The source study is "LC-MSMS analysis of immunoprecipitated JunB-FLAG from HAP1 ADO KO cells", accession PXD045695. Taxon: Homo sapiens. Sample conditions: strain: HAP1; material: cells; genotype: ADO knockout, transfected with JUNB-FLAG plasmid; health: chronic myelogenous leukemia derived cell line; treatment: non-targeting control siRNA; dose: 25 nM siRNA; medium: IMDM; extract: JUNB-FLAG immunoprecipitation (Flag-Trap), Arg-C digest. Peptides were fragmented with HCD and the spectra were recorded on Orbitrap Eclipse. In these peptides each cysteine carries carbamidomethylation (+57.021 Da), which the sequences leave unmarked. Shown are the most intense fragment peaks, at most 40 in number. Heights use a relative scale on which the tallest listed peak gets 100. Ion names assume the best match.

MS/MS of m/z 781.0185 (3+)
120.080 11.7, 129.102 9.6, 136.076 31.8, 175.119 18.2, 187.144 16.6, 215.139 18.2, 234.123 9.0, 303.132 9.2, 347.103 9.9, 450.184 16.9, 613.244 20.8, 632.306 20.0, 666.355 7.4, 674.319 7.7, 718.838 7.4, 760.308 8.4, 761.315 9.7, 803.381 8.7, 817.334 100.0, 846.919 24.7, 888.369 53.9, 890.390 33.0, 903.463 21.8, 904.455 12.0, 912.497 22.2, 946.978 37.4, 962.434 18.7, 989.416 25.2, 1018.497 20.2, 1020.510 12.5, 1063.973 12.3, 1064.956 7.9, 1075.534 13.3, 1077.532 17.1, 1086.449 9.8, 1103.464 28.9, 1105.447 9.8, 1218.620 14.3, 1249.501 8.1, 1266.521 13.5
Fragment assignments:
y_1 +R	175.119
y_3 +CD	450.184
y_4 +Y	613.244
y_5 +F	760.308
y_6 +G	817.334
y_7 +A	888.369
y_8 +T	989.416
y_9 +N	1103.464
y_10 +Y	1266.521
y_17(2+)	1063.973
b_2 +LT	215.139
b_6	674.319
b_8 +KC	962.434
b_9 +I	1075.534
y_9-NH3	1086.449
y_10-NH3	1249.501
y_12-H2O(2+)	761.315
b_12-NH3(2+)	718.838
a_2	187.144
GEC internal	347.103
imm. F	120.080
imm. Y	136.076
Candidate sequences:
1. LTGECLKCIYNTAGFYCDR, near certain
Formula: C100H153N27O32S3
Calculated mass: 2340.0337 Da
Mass error: -0.0 ppm
Matched intensity: 61%
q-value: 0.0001
Protein match: Laminin subunit gamma-1 (LAMC1, P11047)
Location: 845-863
Species: Homo sapiens
Neutral mass: 2340.034 Da
Order not shown by the fragments: L1-T2, G3-L6, K7-C8, C17-D18